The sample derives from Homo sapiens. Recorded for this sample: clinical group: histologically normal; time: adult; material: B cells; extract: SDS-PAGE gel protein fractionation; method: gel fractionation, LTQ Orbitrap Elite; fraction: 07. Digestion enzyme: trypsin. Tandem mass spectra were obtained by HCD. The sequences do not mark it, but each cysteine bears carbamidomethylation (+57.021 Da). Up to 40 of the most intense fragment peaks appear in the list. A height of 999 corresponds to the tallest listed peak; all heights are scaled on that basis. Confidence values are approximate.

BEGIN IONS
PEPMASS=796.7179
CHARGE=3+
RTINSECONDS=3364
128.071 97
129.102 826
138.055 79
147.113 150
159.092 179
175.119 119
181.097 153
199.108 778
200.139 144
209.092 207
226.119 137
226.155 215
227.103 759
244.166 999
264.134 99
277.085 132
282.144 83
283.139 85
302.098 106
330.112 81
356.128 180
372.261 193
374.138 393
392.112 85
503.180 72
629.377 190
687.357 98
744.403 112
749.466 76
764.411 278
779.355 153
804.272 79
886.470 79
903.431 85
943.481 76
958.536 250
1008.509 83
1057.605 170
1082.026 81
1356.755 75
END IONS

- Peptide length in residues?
  It contains 21 residues.

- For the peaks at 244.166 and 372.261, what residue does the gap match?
  The residue matching the gap of 128.095 is lysine (K), residue mass 128.095.

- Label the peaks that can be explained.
  147.113 = y1; 244.166 = y2; 372.261 = y3; 629.377 = y5; 744.403 = y6; 958.536 = y8; 1057.605 = y9; 1356.755 = y12; 943.481 = y17++; 374.138 = b3; 503.180 = b4; 804.272 = b7; 129.102 = y1-H2O; 226.155 = y2-H2O; 356.128 = b3-H2O; 302.098 = int. EDG; 159.092 = immonium W

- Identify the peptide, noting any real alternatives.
    [+42.0106]-EAMEDGEIDGNKVTLDWAKPK (99%)

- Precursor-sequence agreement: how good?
  The error is +0.2 ppm, given a calculated m/z of 796.7178.